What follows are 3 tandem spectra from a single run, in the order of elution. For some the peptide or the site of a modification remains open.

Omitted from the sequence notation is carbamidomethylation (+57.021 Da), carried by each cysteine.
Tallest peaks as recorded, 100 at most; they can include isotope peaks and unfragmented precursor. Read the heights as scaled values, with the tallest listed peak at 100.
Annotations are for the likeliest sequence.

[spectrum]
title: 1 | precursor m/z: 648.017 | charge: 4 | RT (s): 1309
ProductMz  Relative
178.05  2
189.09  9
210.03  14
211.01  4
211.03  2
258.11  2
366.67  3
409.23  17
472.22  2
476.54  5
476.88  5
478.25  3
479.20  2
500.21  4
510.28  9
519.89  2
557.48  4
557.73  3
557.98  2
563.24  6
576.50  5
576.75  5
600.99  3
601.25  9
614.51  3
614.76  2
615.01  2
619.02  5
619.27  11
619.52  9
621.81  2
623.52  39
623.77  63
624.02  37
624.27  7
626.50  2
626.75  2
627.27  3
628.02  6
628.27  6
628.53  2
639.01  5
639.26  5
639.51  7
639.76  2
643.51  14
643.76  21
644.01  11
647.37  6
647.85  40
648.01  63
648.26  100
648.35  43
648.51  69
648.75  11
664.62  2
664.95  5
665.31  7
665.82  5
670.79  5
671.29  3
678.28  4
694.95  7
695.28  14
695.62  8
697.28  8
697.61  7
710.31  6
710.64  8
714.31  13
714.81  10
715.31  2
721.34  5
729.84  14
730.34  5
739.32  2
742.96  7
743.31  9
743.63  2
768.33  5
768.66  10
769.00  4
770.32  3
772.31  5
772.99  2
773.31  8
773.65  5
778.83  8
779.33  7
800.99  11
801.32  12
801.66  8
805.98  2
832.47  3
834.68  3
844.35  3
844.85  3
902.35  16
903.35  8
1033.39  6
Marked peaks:
y3 +PHR 409.23
y5++ +RS(+79.97) 366.67
y10++ 670.79
y11++ +S 714.31
y11+++ 476.54
y12++ +E 778.83
y13++ +M 844.35
y13+++ 563.24
y16+++ +TDE 678.28
y17+++ +G 697.28
y18+++ +H 742.96
y20+++ +SS 800.99
y21+++ +T 834.68
b2 +ST 189.09
b5 +SSH 500.21
b8 +GTD 773.31
b9 +E 902.35
b10 +M 1033.39
y4-H3PO4 478.25
y10-H3PO4++ 621.81
y11-H3PO4++ 665.31
y12-H3PO4++ 729.84
y12-NH3++ 770.32
b3-H2O 258.11
a5 472.22
p-H3PO4++++ 623.52
p-H2O++++ 643.51
p-NH3++++ 643.76
p++++ 648.01
y11+++ isotope 476.88
p-H3PO4++++ isotope 623.77
p-H3PO4++++ 2nd isotope 624.02
p-H3PO4++++ 3rd isotope 624.27
p-NH3++++ isotope 644.01
p++++ isotope 648.26
p++++ 2nd isotope 648.51
y10++ isotope 671.29
y17+++ isotope 697.61
y11++ isotope 714.81
y11++ 2nd isotope 715.31
y12-H3PO4++ isotope 730.34
y12++ isotope 779.33
y20+++ isotope 801.32
y20+++ 2nd isotope 801.66
y13++ isotope 844.85
b9 isotope 903.35
Proposed peptide: STSSHGTDEMESSSYRDRS(+79.97)PHR
How sure: 0.95
Mods: phosphorylation on S19

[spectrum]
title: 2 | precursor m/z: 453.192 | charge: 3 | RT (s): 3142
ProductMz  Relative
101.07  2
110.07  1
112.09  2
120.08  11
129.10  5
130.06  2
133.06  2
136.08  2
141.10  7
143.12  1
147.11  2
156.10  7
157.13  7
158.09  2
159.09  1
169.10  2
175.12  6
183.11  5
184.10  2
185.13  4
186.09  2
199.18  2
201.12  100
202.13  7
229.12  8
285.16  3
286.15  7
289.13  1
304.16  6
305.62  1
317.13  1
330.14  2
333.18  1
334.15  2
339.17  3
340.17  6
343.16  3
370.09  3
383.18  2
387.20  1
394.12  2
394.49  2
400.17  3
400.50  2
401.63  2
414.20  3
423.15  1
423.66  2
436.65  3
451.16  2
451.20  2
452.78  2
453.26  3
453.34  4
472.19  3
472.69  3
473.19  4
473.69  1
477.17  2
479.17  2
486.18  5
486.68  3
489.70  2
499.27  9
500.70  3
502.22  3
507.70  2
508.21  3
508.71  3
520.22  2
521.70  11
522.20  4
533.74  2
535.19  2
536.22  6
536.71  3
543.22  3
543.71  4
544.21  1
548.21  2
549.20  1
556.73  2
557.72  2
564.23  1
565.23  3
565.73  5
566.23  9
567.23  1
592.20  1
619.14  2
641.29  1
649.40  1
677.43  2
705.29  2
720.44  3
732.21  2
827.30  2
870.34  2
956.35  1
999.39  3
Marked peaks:
y1 +R 175.12
y2 +E 304.16
y3 +M(+15.99) 451.20
y4 +D(+52.91) 619.14
y5 +I 732.21
y6++ +L 423.15
y7++ +V 472.69
y8++ +A 508.21
y9++ +N 565.23
b2 +DI 229.12
b3 +N 343.16
b4 +A 414.20
y1-NH3 158.09
y2-H2O 286.15
y3-CH4SO 387.20
y6-H2O 827.30
a2 201.12
int NA 186.09
int NAV 285.16
imm(R-NH3) 112.09
a2 isotope 202.13
y7++ isotope 473.19
y7++ 2nd isotope 473.69
y8++ isotope 508.71
Proposed peptide: DINAVLIDM(+15.99)ER with an iron(III) ion in place of three protons (+52.911 Da) (unlocalised)
How sure: 0.90

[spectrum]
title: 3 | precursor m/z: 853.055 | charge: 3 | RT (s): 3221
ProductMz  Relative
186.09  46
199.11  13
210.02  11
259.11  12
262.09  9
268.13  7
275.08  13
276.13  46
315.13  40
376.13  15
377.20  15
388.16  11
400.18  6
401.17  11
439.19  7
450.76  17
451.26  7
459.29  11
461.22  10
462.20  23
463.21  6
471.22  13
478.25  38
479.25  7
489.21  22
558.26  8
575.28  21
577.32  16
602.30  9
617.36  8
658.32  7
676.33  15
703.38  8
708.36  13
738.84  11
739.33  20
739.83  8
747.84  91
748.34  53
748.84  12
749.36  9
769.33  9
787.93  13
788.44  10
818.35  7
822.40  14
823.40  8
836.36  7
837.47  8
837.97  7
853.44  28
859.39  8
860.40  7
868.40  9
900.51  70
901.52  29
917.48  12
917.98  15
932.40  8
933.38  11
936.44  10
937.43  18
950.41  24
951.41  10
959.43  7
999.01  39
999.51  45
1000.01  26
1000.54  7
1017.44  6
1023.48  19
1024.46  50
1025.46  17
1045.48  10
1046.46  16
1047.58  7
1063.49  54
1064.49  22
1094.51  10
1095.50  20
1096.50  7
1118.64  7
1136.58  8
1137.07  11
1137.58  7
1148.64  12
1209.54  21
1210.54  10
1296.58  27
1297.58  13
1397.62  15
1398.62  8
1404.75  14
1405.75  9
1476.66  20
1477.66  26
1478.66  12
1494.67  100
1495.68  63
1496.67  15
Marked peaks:
y3 +TEK 377.20
y4 +T 478.25
y5 +V 577.32
y6 +M 708.36
y7 +N 822.40
y8 +N(+0.98) 937.43
y9 +S 1024.46
y10 +A 1095.50
y11 +N 1209.54
y12 +S 1296.58
y13 +T 1397.62
y14 +P 1494.67
y14++ 747.84
b2 +NA 186.09
b3 +E 315.13
b4 +F 462.20
b5 +L 575.28
b6 +T 676.33
b7 +C 836.36
b8 +N 950.41
b9 +I 1063.49
y14-H2O 1476.66
y14-NH3 1477.66
y14-H2O++ 738.84
y14-NH3++ 739.33
b5-NH3 558.26
b6-H2O 658.32
b7-H2O 818.35
b8-H2O 932.40
b8-NH3 933.38
b9-H2O 1045.48
b9-NH3 1046.46
int PT 199.11
int TC 262.09
int CN 275.08
int TCN 376.13
int CNI 388.16
int PTSN 400.18
int PTSNA 471.22
int LTCN 489.21
y4 isotope 479.25
y14-NH3++ isotope 739.83
y14++ isotope 748.34
y14++ 2nd isotope 748.84
y7 isotope 823.40
b8 isotope 951.41
y9 isotope 1025.46
b9 isotope 1064.49
y10 isotope 1096.50
y11 isotope 1210.54
y12 isotope 1297.58
y13 isotope 1398.62
y14-NH3 isotope 1478.66
y14 isotope 1495.68
y14 2nd isotope 1496.67
Proposed peptide: NAEFLTCNIPTSNASN(+0.98)NMVTTEK
How sure: 0.70
Alternatives: NAEFLTCNIPTSN(+0.98)ASNNMVTTEK [0.25]

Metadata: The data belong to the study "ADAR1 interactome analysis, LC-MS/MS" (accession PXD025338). The sample material stems from Homo sapiens. The digest was prepared with trypsin. Instrument = Q Exactive; fragmentation = HCD.